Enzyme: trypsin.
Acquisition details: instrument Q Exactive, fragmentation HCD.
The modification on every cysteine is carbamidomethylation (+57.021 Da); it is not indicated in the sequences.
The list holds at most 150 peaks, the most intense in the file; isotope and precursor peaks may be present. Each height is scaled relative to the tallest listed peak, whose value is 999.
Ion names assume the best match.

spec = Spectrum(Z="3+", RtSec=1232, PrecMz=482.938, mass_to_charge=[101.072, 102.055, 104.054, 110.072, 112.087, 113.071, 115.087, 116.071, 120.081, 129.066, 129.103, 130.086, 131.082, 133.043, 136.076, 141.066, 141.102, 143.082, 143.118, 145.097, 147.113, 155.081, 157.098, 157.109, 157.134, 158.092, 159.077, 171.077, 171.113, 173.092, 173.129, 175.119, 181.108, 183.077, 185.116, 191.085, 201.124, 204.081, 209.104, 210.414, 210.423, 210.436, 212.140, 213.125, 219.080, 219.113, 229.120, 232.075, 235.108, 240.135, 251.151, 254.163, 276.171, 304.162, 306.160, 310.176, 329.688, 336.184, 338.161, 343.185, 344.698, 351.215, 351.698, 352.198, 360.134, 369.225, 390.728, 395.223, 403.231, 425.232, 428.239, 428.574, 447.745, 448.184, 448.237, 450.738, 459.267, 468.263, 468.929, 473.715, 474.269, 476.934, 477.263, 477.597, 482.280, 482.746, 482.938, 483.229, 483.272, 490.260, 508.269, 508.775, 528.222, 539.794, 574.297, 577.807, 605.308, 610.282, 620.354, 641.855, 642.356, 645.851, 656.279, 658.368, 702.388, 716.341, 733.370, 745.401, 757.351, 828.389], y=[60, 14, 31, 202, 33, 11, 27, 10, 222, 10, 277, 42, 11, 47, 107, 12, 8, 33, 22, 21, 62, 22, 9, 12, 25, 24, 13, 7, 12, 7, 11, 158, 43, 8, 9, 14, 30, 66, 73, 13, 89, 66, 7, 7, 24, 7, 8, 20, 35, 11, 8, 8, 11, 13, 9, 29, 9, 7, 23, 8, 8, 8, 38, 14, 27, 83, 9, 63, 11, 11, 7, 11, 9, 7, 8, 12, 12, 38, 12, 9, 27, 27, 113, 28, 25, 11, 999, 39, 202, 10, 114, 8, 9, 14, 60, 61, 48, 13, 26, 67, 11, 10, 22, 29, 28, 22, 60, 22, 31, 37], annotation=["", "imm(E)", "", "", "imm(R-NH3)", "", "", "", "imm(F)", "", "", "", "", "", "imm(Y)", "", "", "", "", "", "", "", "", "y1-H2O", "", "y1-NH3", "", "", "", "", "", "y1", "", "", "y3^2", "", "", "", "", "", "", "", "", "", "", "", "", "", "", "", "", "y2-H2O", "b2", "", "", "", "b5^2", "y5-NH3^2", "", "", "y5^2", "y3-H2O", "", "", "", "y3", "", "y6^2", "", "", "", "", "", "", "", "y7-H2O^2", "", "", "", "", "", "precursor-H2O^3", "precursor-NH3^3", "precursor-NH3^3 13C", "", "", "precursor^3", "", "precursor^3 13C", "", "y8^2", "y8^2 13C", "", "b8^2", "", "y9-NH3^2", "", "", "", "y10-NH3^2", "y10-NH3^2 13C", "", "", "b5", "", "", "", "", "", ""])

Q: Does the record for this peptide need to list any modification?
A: No modification to report.

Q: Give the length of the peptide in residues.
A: 11 amino acid residues.

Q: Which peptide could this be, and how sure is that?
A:
1) FKRPETYRPPR (0.98)
Looks chimeric with: HAFGDQYK (2+, m/z 483.23): y1 147.113; b2 209.104; y2 310.176; b5 528.222; y5 610.282; b6 656.279; y6 757.351; y7 828.389